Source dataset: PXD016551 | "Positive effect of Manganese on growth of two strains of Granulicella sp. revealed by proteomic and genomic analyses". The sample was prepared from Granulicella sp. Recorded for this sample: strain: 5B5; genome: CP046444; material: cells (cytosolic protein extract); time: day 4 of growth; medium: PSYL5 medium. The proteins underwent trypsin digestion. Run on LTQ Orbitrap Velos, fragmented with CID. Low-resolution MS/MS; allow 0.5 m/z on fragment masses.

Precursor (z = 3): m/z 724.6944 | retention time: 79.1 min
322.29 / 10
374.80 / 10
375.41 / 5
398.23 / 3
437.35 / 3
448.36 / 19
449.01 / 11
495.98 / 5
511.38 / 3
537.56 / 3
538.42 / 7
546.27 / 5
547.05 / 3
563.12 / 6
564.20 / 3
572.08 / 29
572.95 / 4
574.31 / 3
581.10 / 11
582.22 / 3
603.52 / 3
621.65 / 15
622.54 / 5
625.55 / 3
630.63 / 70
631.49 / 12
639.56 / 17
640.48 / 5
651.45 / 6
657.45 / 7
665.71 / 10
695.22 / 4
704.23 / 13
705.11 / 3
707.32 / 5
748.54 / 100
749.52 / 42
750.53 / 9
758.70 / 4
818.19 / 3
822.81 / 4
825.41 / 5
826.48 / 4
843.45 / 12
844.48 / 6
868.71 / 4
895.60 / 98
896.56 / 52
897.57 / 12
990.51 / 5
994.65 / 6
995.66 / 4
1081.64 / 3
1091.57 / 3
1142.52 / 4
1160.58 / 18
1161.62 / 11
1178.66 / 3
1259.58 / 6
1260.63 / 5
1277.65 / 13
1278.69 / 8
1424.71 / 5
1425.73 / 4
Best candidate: EDNGLQSVFTSVFPITDFR [very high]
Mods: none
Molecular formula: C98H146N24O32
Monoisotopic mass: 2171.0535 Da
Intensity explained: 78%
Backbone bonds with an ion: 11 of 18
Order taken from the database: E1-Q6, S7-V8, F18-R19
Fragment ions: y2 = 322.29, y3 = 437.35, y4 = 538.42, y5 = 651.45, y6 = 748.54, y6++ = 374.80, y7 = 895.60, y7++ = 448.36, y8 = 994.65, y9 = 1081.64, y11++ = 665.71, y13++ = 758.70, b6 = 657.45, b8 = 843.45, b9++ = 495.98, b10 = 1091.57, b10++ = 546.27, b11 = 1178.66, b12 = 1277.65, b12++ = 639.56, b13 = 1424.71, b15++ = 818.19, b16++ = 868.71, b4-H2O = 398.23, b5-H2O = 511.38, b8-H2O = 825.41, b11-H2O = 1160.58, b11-H2O++ = 581.10, b12-H2O++ = 630.63, b13-H2O++ = 704.23, y6 iso1 = 749.52, b8 iso1 = 844.48, y7 iso1 = 896.56, y8 iso1 = 995.66, b11-H2O iso1 = 1161.62, b12 iso1 = 1278.69, b13 iso1 = 1425.73